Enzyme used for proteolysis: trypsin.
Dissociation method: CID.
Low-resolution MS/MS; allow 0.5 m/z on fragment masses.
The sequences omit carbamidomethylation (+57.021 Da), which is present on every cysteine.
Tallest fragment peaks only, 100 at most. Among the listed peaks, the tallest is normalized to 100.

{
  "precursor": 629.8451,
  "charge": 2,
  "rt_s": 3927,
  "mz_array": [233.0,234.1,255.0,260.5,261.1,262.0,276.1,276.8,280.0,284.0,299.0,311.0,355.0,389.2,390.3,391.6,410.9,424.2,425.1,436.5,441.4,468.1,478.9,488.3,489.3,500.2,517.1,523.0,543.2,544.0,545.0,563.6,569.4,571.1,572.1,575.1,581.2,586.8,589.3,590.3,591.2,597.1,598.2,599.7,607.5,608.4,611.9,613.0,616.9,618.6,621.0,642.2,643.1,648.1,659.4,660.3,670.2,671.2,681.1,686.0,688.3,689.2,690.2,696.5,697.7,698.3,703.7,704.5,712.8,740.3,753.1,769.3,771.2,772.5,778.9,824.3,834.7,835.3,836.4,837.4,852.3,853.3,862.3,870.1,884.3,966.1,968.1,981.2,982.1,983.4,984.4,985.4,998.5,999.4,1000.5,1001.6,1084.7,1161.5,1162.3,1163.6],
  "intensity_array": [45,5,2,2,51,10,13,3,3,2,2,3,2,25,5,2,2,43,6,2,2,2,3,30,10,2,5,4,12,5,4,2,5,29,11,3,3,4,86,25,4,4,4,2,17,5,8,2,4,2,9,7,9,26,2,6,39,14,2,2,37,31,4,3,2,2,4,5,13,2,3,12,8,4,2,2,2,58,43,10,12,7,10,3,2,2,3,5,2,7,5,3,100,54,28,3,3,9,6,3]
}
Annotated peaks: y2 276.1, y3 389.2, y4 488.3, y5 589.3, y6 688.3, y7 835.3, y8 998.5, y9 1161.5, b2 261.1, b3 424.2, b4 571.1, b5 670.2, b6 771.2, b8 983.4, b7-H2O 852.3, a2 233.0, a4 543.2, a5 642.2, parent-H2O(2+) 621.0, y3 isotope 390.3, b3 isotope 425.1, y4 isotope 489.3, b4 isotope 572.1, y5 isotope 590.3, b5 isotope 671.2, b7-H2O isotope 853.3, b8 isotope 984.4, y8 isotope 999.4, y9 isotope 1162.3
Sequence: PYYFVTVLTR, probability 99%
Elemental formula: C62H91N13O15
Precursor mass error: -0.1 ppm
Intensity explained: 66%